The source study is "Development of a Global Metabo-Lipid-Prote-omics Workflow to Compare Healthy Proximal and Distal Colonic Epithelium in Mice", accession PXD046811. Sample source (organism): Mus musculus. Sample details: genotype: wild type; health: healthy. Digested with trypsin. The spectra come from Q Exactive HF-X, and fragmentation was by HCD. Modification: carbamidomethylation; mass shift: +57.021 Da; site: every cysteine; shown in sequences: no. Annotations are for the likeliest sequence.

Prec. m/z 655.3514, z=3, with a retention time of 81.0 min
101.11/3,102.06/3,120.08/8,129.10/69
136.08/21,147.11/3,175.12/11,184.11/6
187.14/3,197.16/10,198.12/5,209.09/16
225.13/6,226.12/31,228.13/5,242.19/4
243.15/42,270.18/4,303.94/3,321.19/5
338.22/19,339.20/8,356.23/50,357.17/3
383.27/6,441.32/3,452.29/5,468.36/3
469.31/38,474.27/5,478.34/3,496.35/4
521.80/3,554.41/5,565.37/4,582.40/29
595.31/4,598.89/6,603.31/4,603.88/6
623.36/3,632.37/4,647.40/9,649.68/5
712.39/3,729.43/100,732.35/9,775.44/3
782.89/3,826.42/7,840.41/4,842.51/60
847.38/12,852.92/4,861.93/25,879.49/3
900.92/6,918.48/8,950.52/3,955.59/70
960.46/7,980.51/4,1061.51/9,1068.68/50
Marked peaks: y1 = 175.12 | y4 = 474.27 | y5 = 603.31 | y6 = 732.35 | y7 = 847.38 | y8 = 960.46 | y9 = 1061.51 | y10++ = 595.31 | y13++ = 782.89 | y14++ = 826.42 | y15++ = 861.93 | y16++ = 918.48 | b2 = 242.19 | b7 = 775.44 | y15-H2O++ = 852.92 | a1 = 101.11 | parent-NH3+++ = 649.68 | imm(E) = 102.06 | imm(F) = 120.08
What it could be: {"KIASFLDKTLDEEALDR": 0.90}
PTMs: none; Matched intensity: 15%; Cleavages seen: 12 of 16; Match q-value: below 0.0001; Protein match: Sulfotransferase 1B1 (Sult1b1, Q9QWG7); Protein positions: 207-223; Order not shown by the fragments: F5-D7, A14-D16